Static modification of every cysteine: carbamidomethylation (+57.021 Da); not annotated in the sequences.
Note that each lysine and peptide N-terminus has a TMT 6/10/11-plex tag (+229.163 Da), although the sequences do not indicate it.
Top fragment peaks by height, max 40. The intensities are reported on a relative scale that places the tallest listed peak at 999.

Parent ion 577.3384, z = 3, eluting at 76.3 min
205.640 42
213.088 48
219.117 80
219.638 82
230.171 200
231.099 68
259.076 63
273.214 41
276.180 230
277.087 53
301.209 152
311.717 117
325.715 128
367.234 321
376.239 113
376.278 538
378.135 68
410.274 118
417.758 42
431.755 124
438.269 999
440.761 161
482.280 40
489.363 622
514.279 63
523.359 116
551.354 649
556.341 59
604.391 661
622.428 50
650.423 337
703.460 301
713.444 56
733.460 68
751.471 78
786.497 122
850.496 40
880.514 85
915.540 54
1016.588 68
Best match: AHLVTEM[+15.9949]VDIK - 99%
Modified residues: oxidation on M7
Calculated monoisotopic mass: 1728.9850 Da
Mass error: +4.8 ppm
Source protein: Cob(I)alamin adenosyltransferase (Dhaf_3008, B8FYV8)
Residues: 152-162
Organism: Desulfitobacterium hafniense
Measured neutral mass: 1728.993 Da
Residues whose order the peaks leave open: none
Ions assigned: 213.09 internal-TE-H2O, 219.64 b2++, 230.17 intact tag, 231.10 internal-TE, 259.08 internal-EM[+15.9949]-H2O, 273.21 a1+, 276.18 b3++, 277.09 internal-EM[+15.9949], 301.21 b1+, 325.72 b4++, 367.23 b5-H2O++, 376.24 b5++, 376.28 y1+, 378.14 internal-TEM[+15.9949], 410.27 a2+, 431.76 b6-H2O++, 438.27 b2+, 440.76 b6++, 489.36 y2+, 514.28 b7++, 523.36 a3+, 551.35 b3+, 604.39 y3+, 622.43 a4+, 650.42 b4+, 703.46 y4+, 733.46 b5-H2O+, 751.47 b5+, 786.50 y5-CH4SO+, 850.50 y5+, 880.51 b6+, 915.54 y6-CH4SO+, 1016.59 y7-CH4SO+

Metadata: Biological source: Desulfitobacterium hafniense DCB-2. Conditions of this sample: strain: DCB-2; material: cells; extract: OFF-Gel peptide fraction; fraction: 05. Protein digestion was performed with trypsin. Spectra from Orbitrap Fusion Lumos, fragmentation method HCD.